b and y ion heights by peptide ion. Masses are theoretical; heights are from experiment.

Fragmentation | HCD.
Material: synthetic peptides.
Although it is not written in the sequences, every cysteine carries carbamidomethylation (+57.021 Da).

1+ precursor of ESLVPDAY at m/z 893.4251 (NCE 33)
BEGIN PEAKS
182.081 (rel. 12) [y1]
217.082 (rel. 10) [b2]
253.118 (rel. 12) [y2]
330.166 (rel. 33) [b3]
368.145 (rel. 8) [y3]
429.234 (rel. 3) [b4]
465.198 (rel. 100) [y4]
564.266 (rel. 5) [y5]
END PEAKS

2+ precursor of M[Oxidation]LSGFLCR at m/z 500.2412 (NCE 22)
BEGIN PEAKS
175.119 (rel. 4) [y1]
261.127 (rel. 45) [b2]
335.150 (rel. 10) [y2]
348.159 (rel. 12) [b3]
370.181 (rel. 2) [y6++]
405.180 (rel. 1) [b4]
448.234 (rel. 13) [y3]
552.249 (rel. 3) [b5]
595.302 (rel. 6) [y4]
652.324 (rel. 34) [y5]
665.333 (rel. 1) [b6]
739.356 (rel. 100) [y6]
825.363 (rel. 1) [b7]
852.440 (rel. 6) [y7]
END PEAKS

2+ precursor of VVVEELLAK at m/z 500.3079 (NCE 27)
BEGIN PEAKS
147.113 (rel. 1) [y1]
199.144 (rel. 52) [b2]
218.150 (rel. 3) [y2]
298.213 (rel. 3) [b3]
331.234 (rel. 3) [y3]
401.239 (rel. 10) [y7++]
444.318 (rel. 3) [y4]
450.774 (rel. 2) [y8++]
556.298 (rel. 2) [b5]
573.361 (rel. 8) [y5]
702.403 (rel. 23) [y6]
801.472 (rel. 100) [y7]
900.540 (rel. 9) [y8]
END PEAKS

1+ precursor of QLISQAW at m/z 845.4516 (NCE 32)
BEGIN PEAKS
205.097 (rel. 25) [y1]
242.150 (rel. 100) [b2]
276.134 (rel. 38) [y2]
355.234 (rel. 75) [b3]
404.193 (rel. 8) [y3]
442.266 (rel. 19) [b4]
491.225 (rel. 12) [y4]
570.325 (rel. 9) [b5]
604.309 (rel. 5) [y5]
641.362 (rel. 14) [b6]
END PEAKS

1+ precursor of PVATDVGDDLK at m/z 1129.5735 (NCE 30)
BEGIN PEAKS
147.113 (rel. 7) [y1]
197.128 (rel. 29) [b2]
260.197 (rel. 24) [y2]
268.166 (rel. 33) [b3]
369.213 (rel. 19) [b4]
375.224 (rel. 20) [y3]
484.240 (rel. 94) [b5]
490.251 (rel. 13) [y4]
547.272 (rel. 88) [y5]
583.309 (rel. 33) [b6]
640.330 (rel. 9) [b7]
646.341 (rel. 100) [y6]
755.357 (rel. 31) [b8]
761.368 (rel. 29) [y7]
862.415 (rel. 44) [y8]
870.384 (rel. 96) [b9]
933.452 (rel. 55) [y9]
983.468 (rel. 14) [b10]
1032.521 (rel. 7) [y10]
END PEAKS

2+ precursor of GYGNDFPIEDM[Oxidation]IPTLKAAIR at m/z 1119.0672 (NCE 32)
BEGIN PEAKS
175.119 (rel. 12) [y1]
221.092 (rel. 4) [b2]
278.114 (rel. 4) [b3]
288.203 (rel. 4) [y2]
359.240 (rel. 9) [y3]
430.277 (rel. 18) [y4]
507.183 (rel. 11) [b5]
558.372 (rel. 11) [y5]
654.252 (rel. 10) [b6]
671.456 (rel. 4) [y6]
743.919 (rel. 4) [y13++]
772.504 (rel. 3) [y7]
792.445 (rel. 50) [y14++]
864.389 (rel. 3) [b8]
865.979 (rel. 28) [y15++]
869.557 (rel. 100) [y8]
980.514 (rel. 4) [y17++]
982.641 (rel. 12) [y9]
1009.025 (rel. 5) [y18++]
1090.556 (rel. 4) [y19++]
1108.458 (rel. 4) [b10]
1129.676 (rel. 13) [y10]
1244.703 (rel. 14) [y11]
1373.746 (rel. 16) [y12]
1486.830 (rel. 7) [y13]
1583.883 (rel. 50) [y14]
END PEAKS

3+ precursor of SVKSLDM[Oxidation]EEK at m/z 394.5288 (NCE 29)
BEGIN PEAKS
147.113 (rel. 100) [y1]
187.108 (rel. 66) [b2]
276.155 (rel. 48) [y2]
315.676 (rel. 6) [b6++]
402.235 (rel. 19) [b4]
405.198 (rel. 25) [y3]
498.239 (rel. 69) [y8++]
552.233 (rel. 39) [y4]
630.346 (rel. 31) [b6]
667.260 (rel. 37) [y5]
780.344 (rel. 25) [y6]
867.376 (rel. 80) [y7]
END PEAKS

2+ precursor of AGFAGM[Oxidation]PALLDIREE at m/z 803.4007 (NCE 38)
BEGIN PEAKS
129.066 (rel. 2) [b2]
148.060 (rel. 1) [y1]
276.134 (rel. 25) [b3]
277.103 (rel. 1) [y2]
347.171 (rel. 1) [b4]
404.193 (rel. 5) [b5]
433.204 (rel. 9) [y3]
528.290 (rel. 3) [y9++]
546.288 (rel. 100) [y4]
551.228 (rel. 2) [b6]
661.315 (rel. 12) [y5]
774.399 (rel. 11) [y6]
887.483 (rel. 12) [y7]
958.520 (rel. 9) [y8]
1055.573 (rel. 86) [y9]
1259.630 (rel. 2) [y11]
END PEAKS

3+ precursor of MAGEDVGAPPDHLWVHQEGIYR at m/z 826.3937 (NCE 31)
BEGIN PEAKS
175.119 (rel. 5) [y1]
203.085 (rel. 13) [b2]
260.106 (rel. 10) [b3]
338.182 (rel. 2) [y2]
389.149 (rel. 3) [b4]
451.728 (rel. 3) [y7++]
504.176 (rel. 7) [b5]
508.288 (rel. 8) [y4]
594.301 (rel. 1) [y9++]
637.330 (rel. 5) [y5]
650.844 (rel. 2) [y10++]
719.373 (rel. 11) [y11++]
731.303 (rel. 1) [b8]
765.389 (rel. 8) [y6]
776.886 (rel. 3) [y12++]
825.413 (rel. 10) [y13++]
873.939 (rel. 100) [y14++]
902.448 (rel. 19) [y7]
909.458 (rel. 5) [y15++]
937.968 (rel. 17) [y16++]
987.503 (rel. 6) [y17++]
1001.516 (rel. 12) [y8]
1045.016 (rel. 3) [y18++]
1138.048 (rel. 3) [y20++]
1173.567 (rel. 1) [y21++]
1187.596 (rel. 23) [y9]
1300.680 (rel. 8) [y10]
1437.739 (rel. 6) [y11]
1552.766 (rel. 1) [y12]
1649.818 (rel. 5) [y13]
1746.871 (rel. 2) [y14]
END PEAKS

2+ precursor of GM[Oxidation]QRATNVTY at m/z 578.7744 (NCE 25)
BEGIN PEAKS
182.081 (rel. 34) [y1]
205.064 (rel. 2) [b2]
283.129 (rel. 87) [y2]
382.197 (rel. 2) [y3]
388.179 (rel. 15) [b7++]
437.714 (rel. 43) [b8++]
488.237 (rel. 66) [b9++]
489.224 (rel. 4) [b4]
496.240 (rel. 1) [y4]
560.261 (rel. 5) [b5]
661.309 (rel. 9) [b6]
775.352 (rel. 32) [b7]
824.426 (rel. 2) [y7]
874.420 (rel. 100) [b8]
952.485 (rel. 4) [y8]
975.468 (rel. 27) [b9]
END PEAKS

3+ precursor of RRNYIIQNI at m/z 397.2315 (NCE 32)
BEGIN PEAKS
132.102 (rel. 20) [y1]
157.108 (rel. 2) [b2++]
214.130 (rel. 16) [b3++]
246.145 (rel. 2) [y2]
295.662 (rel. 49) [b4++]
352.204 (rel. 100) [b5++]
408.746 (rel. 71) [b6++]
472.775 (rel. 72) [b7++]
529.796 (rel. 43) [b8++]
590.316 (rel. 4) [b4]
703.400 (rel. 17) [b5]
816.484 (rel. 8) [b6]
END PEAKS

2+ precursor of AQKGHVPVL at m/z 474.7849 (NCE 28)
BEGIN PEAKS
132.102 (rel. 9) [y1]
200.103 (rel. 25) [b2]
231.170 (rel. 8) [y2]
311.177 (rel. 10) [b6++]
328.223 (rel. 70) [y3]
359.703 (rel. 32) [b7++]
375.237 (rel. 4) [y7++]
385.219 (rel. 2) [b4]
409.238 (rel. 48) [b8++]
427.292 (rel. 6) [y4]
439.266 (rel. 5) [y8++]
522.278 (rel. 15) [b5]
621.347 (rel. 100) [b6]
718.399 (rel. 5) [b7]
749.467 (rel. 25) [y7]
817.468 (rel. 10) [b8]
END PEAKS